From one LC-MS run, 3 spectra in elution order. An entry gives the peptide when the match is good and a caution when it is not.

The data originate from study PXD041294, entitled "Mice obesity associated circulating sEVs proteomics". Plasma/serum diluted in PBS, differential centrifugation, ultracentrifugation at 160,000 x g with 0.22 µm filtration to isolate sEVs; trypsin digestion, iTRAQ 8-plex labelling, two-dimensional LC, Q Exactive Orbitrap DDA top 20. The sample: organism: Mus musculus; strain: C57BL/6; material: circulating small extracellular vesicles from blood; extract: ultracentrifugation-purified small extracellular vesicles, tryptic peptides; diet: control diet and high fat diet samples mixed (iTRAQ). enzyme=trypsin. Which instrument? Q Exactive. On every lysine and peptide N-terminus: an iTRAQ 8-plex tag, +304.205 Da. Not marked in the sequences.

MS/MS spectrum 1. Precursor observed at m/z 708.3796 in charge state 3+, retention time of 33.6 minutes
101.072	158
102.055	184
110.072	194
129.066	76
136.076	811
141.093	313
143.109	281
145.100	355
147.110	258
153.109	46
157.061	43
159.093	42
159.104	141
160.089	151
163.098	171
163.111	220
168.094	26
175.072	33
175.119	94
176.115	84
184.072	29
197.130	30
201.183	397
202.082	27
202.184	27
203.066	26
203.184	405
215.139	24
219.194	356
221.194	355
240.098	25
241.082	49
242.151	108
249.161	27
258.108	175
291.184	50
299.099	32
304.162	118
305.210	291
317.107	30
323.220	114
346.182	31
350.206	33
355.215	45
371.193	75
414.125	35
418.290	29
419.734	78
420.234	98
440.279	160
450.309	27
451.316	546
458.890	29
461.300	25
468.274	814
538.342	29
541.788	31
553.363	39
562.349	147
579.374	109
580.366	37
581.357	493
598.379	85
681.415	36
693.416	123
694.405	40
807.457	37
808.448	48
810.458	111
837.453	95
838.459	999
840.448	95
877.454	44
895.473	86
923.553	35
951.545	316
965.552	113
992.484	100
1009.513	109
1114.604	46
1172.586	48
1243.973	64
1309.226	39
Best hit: YLQEIYNSN[Deamidated]NQK
Estimated confidence: 85%
Alternative assignments: YLQEIYNSNN[Deamidated]QK - 10%
The site of the modification is ambiguous.
Cleavages seen: 10 of 11
Peak labels for the leading candidate: y1 at 451.316, y2 at 579.374, y3 at 693.416, y4 at 808.448, y5 at 895.473, y6 at 1009.513, y7 at 1172.586, b1 at 468.274, b2 at 581.357, b4 at 838.459, b5 at 951.545, b6 at 1114.604, y2-NH3 at 562.349, y6-NH3 at 992.484, a1 at 440.279, a2 at 553.363, a3 at 681.415, a4 at 810.458, internal SN[Deamidated]-CO at 175.072, internal NS-H2O at 184.072, internal NS at 202.082, internal SN[Deamidated] at 203.066, internal QE-H2O at 240.098, internal LQ at 242.151, internal QE at 258.108, internal NSN[Deamidated]-H2O at 299.099, internal NSN[Deamidated] at 317.107, internal LQE at 371.193, immonium Q at 101.072, immonium E at 102.055, immonium Y at 136.076, tag ion at 305.210

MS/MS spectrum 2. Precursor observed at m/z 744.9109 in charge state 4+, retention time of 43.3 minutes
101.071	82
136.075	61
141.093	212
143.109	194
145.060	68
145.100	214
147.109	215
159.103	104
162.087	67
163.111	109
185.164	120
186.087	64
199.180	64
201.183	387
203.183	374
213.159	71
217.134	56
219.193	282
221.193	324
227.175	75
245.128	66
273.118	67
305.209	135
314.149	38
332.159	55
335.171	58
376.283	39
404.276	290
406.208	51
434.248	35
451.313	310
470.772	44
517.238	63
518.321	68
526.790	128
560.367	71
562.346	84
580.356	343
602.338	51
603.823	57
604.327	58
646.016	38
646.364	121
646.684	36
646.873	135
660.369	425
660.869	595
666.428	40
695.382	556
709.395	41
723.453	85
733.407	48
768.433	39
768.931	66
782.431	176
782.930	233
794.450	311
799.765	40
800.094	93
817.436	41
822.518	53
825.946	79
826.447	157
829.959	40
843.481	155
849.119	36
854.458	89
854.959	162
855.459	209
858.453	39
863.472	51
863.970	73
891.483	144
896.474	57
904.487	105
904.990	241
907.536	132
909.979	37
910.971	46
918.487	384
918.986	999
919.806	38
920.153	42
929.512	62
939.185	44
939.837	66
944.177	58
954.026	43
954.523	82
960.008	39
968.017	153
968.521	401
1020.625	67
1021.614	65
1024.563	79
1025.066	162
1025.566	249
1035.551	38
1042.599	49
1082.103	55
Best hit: no confident match

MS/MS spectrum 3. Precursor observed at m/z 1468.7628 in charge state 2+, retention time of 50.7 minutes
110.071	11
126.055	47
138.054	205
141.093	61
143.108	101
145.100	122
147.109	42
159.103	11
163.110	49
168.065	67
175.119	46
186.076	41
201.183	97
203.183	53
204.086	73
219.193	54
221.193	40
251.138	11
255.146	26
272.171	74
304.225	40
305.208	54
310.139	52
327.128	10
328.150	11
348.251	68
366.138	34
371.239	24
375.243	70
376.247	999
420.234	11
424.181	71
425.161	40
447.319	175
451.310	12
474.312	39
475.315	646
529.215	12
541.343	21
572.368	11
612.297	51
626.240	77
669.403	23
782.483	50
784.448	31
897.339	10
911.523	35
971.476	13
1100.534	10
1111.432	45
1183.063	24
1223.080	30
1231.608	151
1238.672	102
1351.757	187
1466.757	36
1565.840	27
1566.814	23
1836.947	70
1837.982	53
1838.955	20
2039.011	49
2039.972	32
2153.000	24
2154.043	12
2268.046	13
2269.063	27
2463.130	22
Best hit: AVPPN[Deamidated]NSN[Deamidated]AAEVDLPTEELQGLVPR
Estimated confidence: 60%
Alternative assignments: AVPPNN[Deamidated]SN[Deamidated]AAEVDLPTEELQGLVPR - 30%
The site of the modification is ambiguous.
Peak labels for the leading candidate: y1 at 175.119, y2 at 272.171, y3 at 371.239, y5 at 541.343, y6 at 669.403, y7 at 782.483, y8 at 911.523, y11 at 1238.672, y12 at 1351.757, y13 at 1466.757, y14 at 1565.840, y17 at 1836.947, y19 at 2039.011, y21 at 2268.046, y22 2+ at 1183.063, y23 2+ at 1231.608, b1 at 376.247, b2 at 475.315, b3 at 572.368, b5 at 784.448, b8 at 1100.534, y2-NH3 at 255.146, y23-NH3 2+ at 1223.080, a1 at 348.251, a2 at 447.319, internal PPN[Deamidated] at 310.139, internal PN[Deamidated]N at 327.128, internal PTE at 328.150, internal PPN[Deamidated]N at 424.181, internal PPN[Deamidated]NSN[Deamidated] at 626.240, y21 isotope at 2269.063